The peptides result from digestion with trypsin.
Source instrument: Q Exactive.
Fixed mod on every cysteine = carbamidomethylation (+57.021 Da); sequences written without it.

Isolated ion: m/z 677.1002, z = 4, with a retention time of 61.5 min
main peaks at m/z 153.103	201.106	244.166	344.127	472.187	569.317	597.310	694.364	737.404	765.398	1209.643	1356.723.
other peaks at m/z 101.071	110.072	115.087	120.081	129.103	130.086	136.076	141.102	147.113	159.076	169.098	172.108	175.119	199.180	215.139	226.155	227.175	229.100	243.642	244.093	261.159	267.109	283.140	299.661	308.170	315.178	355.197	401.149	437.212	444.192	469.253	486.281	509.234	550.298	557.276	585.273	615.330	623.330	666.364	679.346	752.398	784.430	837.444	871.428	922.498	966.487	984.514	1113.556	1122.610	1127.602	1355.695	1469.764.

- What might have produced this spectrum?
  #1 SARPGQPAPMDGAIFSSLGLHELEPK	99%

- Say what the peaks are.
  597.31 is b6, 765.40 is b8, 569.32 is a6, 737.40 is a8, 694.36 is b7, 244.17 is y2, 344.13 is internal PMD, 201.11 is internal PM-CO, 1356.72 is y12, 1209.64 is y11, 472.19 is internal PMDGA, 922.50 is y8, 120.08 is imm. F, 244.09 is internal DGA, 129.10 is y1-H2O, 110.07 is imm. H, 315.18 is b3, 261.16 is internal IF, 141.10 is internal PA-CO, 147.11 is y1, 283.14 is internal PGQ, 229.10 is internal PM, 509.23 is internal HELE, 469.25 is b5, 401.15 is internal PMDG, 752.40 is y6, 101.07 is imm. Q, 666.36 is a7, 585.27 is internal PMDGAI, 169.10 is internal PA, 267.11 is internal HE, 226.16 is y2-H2O, 159.08 is b2, 355.20 is y3-H2O, 1122.61 is y10, 299.66 is y5-NH3^2+, 615.33 is y5, 130.09 is y1-NH3, 437.21 is internal GLHE, 308.17 is y5^2+

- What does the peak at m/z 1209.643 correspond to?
  That's y11 at m/z 1209.643, in other words the last 11 residues (SSLGLHELEPK), charge 1+.